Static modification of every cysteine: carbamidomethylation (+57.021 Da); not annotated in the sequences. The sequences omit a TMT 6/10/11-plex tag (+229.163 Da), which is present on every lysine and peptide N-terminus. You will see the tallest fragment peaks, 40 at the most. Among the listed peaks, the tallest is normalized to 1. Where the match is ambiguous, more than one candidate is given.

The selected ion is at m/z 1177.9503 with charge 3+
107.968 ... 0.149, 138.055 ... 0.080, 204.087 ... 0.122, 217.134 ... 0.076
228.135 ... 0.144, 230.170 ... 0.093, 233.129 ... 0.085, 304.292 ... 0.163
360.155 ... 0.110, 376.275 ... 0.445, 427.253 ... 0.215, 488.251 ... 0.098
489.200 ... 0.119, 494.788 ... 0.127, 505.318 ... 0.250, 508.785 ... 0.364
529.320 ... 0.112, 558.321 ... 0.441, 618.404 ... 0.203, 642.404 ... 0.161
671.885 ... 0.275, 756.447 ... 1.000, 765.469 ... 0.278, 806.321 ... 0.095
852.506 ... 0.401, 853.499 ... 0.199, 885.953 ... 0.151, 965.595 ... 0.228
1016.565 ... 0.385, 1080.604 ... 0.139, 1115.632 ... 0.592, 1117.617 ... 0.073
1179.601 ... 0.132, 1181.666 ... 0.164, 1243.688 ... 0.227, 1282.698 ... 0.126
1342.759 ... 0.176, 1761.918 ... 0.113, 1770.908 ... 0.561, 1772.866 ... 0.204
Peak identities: 376.275 -> y1 | 505.318 -> y2 | 618.404 -> y3 | 765.469 -> y4 | 852.506 -> y5 | 965.595 -> y6 | 1080.604 -> y7 | 1181.666 -> y8 | 1282.698 -> y9 | 1770.908 -> y13 | 885.953 -> y13²⁺ | 529.320 -> b3 | 642.404 -> b4 | 756.447 -> b5 | 853.499 -> b6 | 1016.565 -> b7 | 1115.632 -> b8 | 1243.688 -> b9 | 1342.759 -> b10 | 1761.918 -> b15 | 228.135 -> int LN | 360.155 -> int PFD | 488.251 -> int LNPY | 489.200 -> int PFDE | 230.170 -> tag ion
Sequences that fit:
1. VAELNPYVQVSSSSAPFDETTDLSFLEK	99%
Modifications: only the fixed ones
Elemental formula: C153[13C]8H249N33[15N]2O53
Precursor error: +6.1 ppm
Share of listed intensity explained: 71%
Bond coverage: 18 of 27
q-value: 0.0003
Protein: Ubiquitin-like modifier activating enzyme 6 (Uba6, A0ABK0LTY5)
Residues: 390-417
Protein's organism: Rattus norvegicus
Observed mass: 3530.829 Da
Order not shown by the fragments: V1-E3, S11-A15, P16-E19

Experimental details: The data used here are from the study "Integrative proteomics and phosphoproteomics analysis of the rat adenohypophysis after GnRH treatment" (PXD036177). Organism(s): Rattus norvegicus. Conditions of this sample: material: adenohypophysis; multiplexed conditions: negative control and GnRH (gonadorelin) treated. Cleavage enzyme: trypsin. For these measurements the instrument was Q Exactive HF and fragmentation was done by HCD.